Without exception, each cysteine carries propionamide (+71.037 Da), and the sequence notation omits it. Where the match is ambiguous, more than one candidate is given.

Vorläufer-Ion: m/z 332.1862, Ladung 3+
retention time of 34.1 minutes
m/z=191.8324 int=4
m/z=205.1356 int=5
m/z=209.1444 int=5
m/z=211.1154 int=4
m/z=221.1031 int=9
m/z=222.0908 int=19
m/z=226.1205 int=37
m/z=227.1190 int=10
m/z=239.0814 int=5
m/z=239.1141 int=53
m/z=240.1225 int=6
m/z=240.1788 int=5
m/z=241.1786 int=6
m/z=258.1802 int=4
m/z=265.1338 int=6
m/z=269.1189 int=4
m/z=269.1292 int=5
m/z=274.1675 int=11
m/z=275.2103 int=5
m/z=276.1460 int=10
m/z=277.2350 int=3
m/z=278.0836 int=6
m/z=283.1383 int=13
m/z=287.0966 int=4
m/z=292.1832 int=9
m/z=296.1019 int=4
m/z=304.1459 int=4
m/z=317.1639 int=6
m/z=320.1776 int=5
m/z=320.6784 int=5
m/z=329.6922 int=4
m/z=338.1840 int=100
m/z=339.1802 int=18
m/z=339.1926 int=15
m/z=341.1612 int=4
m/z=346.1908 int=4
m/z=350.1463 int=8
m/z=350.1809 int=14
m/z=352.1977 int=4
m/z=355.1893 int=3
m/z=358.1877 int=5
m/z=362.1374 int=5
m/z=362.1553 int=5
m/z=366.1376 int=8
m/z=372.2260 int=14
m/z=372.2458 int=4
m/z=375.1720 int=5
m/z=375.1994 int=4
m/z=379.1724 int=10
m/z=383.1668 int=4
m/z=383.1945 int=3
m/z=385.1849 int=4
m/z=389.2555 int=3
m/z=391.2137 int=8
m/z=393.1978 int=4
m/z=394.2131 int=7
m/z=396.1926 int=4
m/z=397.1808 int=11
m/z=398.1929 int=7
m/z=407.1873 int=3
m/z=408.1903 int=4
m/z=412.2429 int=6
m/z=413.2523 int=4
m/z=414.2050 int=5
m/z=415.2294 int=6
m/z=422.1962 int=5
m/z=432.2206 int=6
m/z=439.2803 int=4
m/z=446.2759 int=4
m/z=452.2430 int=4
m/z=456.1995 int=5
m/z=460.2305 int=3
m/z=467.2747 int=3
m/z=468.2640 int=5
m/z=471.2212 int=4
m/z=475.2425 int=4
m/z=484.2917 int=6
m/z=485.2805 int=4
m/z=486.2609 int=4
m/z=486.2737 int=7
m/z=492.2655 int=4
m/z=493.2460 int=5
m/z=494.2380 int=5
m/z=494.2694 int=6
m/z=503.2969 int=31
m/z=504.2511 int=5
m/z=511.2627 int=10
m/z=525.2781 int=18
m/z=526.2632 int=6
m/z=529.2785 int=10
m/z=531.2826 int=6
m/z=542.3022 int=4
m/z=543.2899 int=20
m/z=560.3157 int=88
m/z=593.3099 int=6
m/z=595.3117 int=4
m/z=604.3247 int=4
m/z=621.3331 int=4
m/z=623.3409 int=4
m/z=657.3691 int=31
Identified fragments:
  211.1154 a(2)
  221.1031 b(2)-H2O
  239.1141 b(2)
  258.1802 y(2)-NH3
  275.2103 y(2)
  320.1776 b(3)-H2O
  320.6784 y(7)-NH3 2+
  338.1840 b(3)
  372.2260 y(3)-NH3
  383.1668 PGGGN internal
  389.2555 y(3)
  391.2137 HVPG internal
  446.2759 y(4)
  486.2609 y(5)-NH3
  492.2655 b(5)
  503.2969 y(5)
  511.2627 PGGGNK internal
  543.2899 y(6)-NH3
  560.3157 y(6)
  657.3691 y(7)
Likeliest peptide: THVPGGGNKK (prob. 99%)
PTMs: none
Formula: C42H71N15O13
Mass error: +1.2 ppm
Intensity explained: 44%
Cleavages seen: 7 of 9
From protein: Microtubule-associated protein tau (MAPT, P10636)
Residues: 678-687
Species: Homo sapiens
Specificity: one end was not made by the enzyme
Order not fixed by the main ion series: T1-H2

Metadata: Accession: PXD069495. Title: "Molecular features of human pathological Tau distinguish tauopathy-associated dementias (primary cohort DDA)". Sample species: Homo sapiens. Recorded for this sample: material: cerebral cortex; clinical group: Alzheimer disease; extract: sarkosyl-insoluble fraction. The peptides come from proteins digested with trypsin. Acquisition was done on timsTOF Pro.